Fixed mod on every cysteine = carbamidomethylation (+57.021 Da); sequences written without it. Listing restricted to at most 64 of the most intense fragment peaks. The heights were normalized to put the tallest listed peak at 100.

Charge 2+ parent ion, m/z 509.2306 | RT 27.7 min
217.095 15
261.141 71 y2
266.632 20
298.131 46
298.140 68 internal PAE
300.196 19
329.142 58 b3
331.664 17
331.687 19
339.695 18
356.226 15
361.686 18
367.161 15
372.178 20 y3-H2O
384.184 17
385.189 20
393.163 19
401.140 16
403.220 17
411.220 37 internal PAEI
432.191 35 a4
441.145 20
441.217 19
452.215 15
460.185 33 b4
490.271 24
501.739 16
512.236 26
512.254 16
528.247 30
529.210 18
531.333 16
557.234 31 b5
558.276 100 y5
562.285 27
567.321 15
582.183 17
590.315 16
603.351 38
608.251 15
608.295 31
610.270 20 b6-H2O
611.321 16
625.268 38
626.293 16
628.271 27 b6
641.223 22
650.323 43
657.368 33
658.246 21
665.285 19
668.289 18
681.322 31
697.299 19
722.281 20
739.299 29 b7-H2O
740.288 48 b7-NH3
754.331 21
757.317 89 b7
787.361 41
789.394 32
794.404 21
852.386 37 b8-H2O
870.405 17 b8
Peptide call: VDNMPAEIE (near certain, 98%)
Mods: none; Calculated mass: 1016.4485 Da; Matched intensity: 40%; Cleavages seen: 6 of 8; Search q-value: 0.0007; Protein's organism: Caulobacter vibrioides; Precursor neutral mass: 1016.447 Da; Residues the ladder does not order: V1-N3

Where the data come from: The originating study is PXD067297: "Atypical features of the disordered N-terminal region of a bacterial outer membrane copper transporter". Organism of origin: Caulobacter vibrioides NA1000. Recorded for this sample: strain: NA1000; medium: PYE. Digestion protease: trypsin. Acquired on timsTOF Pro.